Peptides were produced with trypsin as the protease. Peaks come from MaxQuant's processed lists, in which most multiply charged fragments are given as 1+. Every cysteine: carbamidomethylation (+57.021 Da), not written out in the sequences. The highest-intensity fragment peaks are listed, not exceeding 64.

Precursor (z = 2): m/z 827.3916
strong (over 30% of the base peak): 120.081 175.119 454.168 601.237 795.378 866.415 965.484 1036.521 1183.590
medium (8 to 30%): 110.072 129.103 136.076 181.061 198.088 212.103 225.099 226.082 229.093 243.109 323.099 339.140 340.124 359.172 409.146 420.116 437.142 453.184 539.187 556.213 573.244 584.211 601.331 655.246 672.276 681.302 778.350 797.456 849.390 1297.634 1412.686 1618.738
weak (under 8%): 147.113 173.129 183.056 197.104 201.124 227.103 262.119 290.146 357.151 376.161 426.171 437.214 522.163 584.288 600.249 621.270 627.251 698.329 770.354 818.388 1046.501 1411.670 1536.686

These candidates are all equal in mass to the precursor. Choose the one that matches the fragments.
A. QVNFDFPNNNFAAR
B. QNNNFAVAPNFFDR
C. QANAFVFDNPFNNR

Which one? B, QNNNFAVAPNFFDR. Ion types: b and y; matched: 1 for A, 14 for B and 1 for C.

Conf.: secure, 99%
Identified fragments: y1 175.119, y2 290.146, y3 437.214, y4 584.288, y5 698.329, y6 795.378, y7 866.415, y8 965.484, y9 1036.521, y10 1183.590, y11 1297.634, y12 1411.670, b2 243.109, b3 357.151, y5-NH3 681.302, y6-NH3 778.350, y7-NH3 849.390, b2-H2O 225.099, b2-NH3 226.082, b3-H2O 339.140, b3-NH3 340.124, b4-H2O 453.184, b4-NH3 454.168, b5-H2O 600.249, b5-NH3 601.237, b6-NH3 672.276, b7-H2O 770.354, precursor-H2O(2+) 818.388, internal PN 212.103, internal NN 229.093, internal NF 262.119, internal PNF 359.172, internal NNF 376.161, internal PNFFD 621.270, immonium F 120.081